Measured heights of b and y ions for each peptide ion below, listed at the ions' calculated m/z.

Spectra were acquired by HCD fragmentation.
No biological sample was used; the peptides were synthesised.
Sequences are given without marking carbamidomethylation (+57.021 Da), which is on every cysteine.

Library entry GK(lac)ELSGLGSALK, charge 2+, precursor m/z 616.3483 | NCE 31
147.113	21 "y1"
258.145	100 "b2"
260.197	9 "y2"
331.234	7 "y3"
387.187	58 "b3"
418.266	9 "y4"
475.287	19 "y5"
486.753	2 "b10^2"
500.271	7 "b4"
543.295	2 "b11^2"
587.304	9 "b5"
587.838	1 "y11^2"
588.372	17 "y6"
644.325	3 "b6"
645.393	33 "y7"
732.425	51 "y8"
845.509	39 "y9"
972.500	2 "b10"
974.552	60 "y10"

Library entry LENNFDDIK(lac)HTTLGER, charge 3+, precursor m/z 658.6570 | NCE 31
175.119	81 "y1"
181.095	5 "y3^2"
243.134	70 "b2"
288.161	1 "y5^2"
357.177	16 "b3"
361.183	14 "y3"
407.214	10 "y7^2"
471.220	13 "b4"
474.267	12 "y4"
507.272	16 "y8^2"
563.814	11 "y9^2"
575.315	30 "y5"
581.275	1 "b9^2"
618.288	2 "b5"
621.328	26 "y10^2"
649.804	4 "b10^2"
676.362	31 "y6"
678.841	39 "y11^2"
752.376	33 "y12^2"
807.394	3 "b13^2"
809.397	26 "y13^2"
813.421	61 "y7"
848.342	1 "b7"
866.418	100 "y14^2"
900.426	1 "b15^2"
930.940	15 "y15^2"
1013.537	35 "y8"
1126.621	10 "y9"
1241.648	6 "y10"
1298.601	1 "b10"
1356.675	9 "y11"

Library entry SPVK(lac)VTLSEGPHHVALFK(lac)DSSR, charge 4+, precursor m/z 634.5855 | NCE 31
175.119	32 "y1"
185.092	16 "b2"
262.151	7 "y2"
284.160	17 "b3"
332.667	19 "y5^2"
342.700	1 "b6^2"
349.183	36 "y3"
399.242	4 "b7^2"
406.201	26 "y6^2"
442.758	4 "b8^2"
462.743	10 "y7^2"
464.210	100 "y4"
484.277	29 "b4"
514.275	7 "b14^3"
537.954	11 "b15^3"
580.288	4 "y15^3"
583.345	26 "b5"
616.325	24 "y10^2"
651.666	2 "y17^3"
664.326	99 "y5"
684.393	11 "b6"
684.855	3 "y11^2"
721.375	36 "b13^2"
733.381	2 "y12^2"
761.892	22 "y13^2"
770.910	19 "b14^2"
784.417	3 "y20^3"
797.477	4 "b7"
806.428	61 "b15^2"
811.394	53 "y6"
826.413	12 "y14^2"
862.970	27 "b16^2"
869.929	15 "y15^2"
884.509	3 "b8"
924.479	23 "y7"
926.471	20 "y16^2"
936.504	3 "b17^2"
976.995	9 "y17^2"
995.516	22 "y8"
1013.551	1 "b9"
1026.529	9 "y18^2"
1070.573	1 "b10"
1231.643	5 "y10"
1304.684	5 "b12"

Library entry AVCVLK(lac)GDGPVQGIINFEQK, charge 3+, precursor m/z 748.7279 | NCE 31
138.089	1 "y2^2"
147.113	21 "y1"
171.113	16 "b2"
275.171	16 "y2"
400.720	4 "b7^2"
404.214	13 "y3"
430.212	15 "b4"
538.790	5 "y9^2"
543.296	3 "b5"
551.282	25 "y4"
665.325	57 "y5"
733.887	10 "b14^2"
751.386	2 "y14^2"
778.409	57 "y6"
800.433	32 "b7"
891.493	6 "y7"
915.460	4 "b8"
920.985	2 "b17^2"
948.515	100 "y8"
1076.573	22 "y9"
1087.070	1 "y19^2"
1272.695	1 "y11"
1501.765	1 "y14"

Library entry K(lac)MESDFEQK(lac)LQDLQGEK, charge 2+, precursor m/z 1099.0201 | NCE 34
147.113	61 "y1"
276.155	15 "y2"
332.164	73 "b2"
333.177	100 "y3"
461.206	65 "b3"
461.235	24 "y4"
548.238	10 "b4"
574.320	57 "y5"
663.265	19 "b5"
689.346	77 "y6"
817.405	45 "y7"
930.489	63 "y8"
1130.605	23 "y9"
1387.706	13 "y11"

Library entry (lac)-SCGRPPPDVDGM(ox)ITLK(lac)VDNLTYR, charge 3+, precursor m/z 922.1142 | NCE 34
175.119	37 "y1"
338.182	12 "y2"
439.230	15 "y3"
540.788	5 "y8^2"
552.314	6 "y4"
666.357	45 "y5"
781.384	71 "y6"
880.452	100 "y7"
942.945	34 "b16^2"
1080.568	85 "y8"
1193.652	35 "y9"

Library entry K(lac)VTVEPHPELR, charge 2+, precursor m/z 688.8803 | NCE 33
175.119	15 "y1"
288.203	17 "y2"
300.192	28 "b2"
326.182	4 "y5^2"
374.709	9 "y6^2"
401.239	32 "b3"
417.246	7 "y3"
500.308	3 "b4"
514.298	34 "y4"
539.288	5 "y9^2"
588.822	2 "y10^2"
629.350	5 "b5"
651.357	5 "y5"
748.410	96 "y6"
863.462	5 "b7"
877.453	32 "y7"
976.521	26 "y8"
1077.569	100 "y9"
1176.637	11 "y10"

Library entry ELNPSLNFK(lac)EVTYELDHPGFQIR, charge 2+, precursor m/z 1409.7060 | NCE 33
175.119	26 "y1"
243.134	11 "b2"
288.203	8 "y2"
357.177	8 "b3"
717.404	75 "y6"
854.463	100 "y7"
1082.574	15 "y9"
1211.617	16 "y10"
1231.621	22 "y20^2"
1374.680	16 "y11"
1475.728	29 "y12"
1574.796	25 "y13"
1703.839	17 "y14"
1903.955	13 "y15"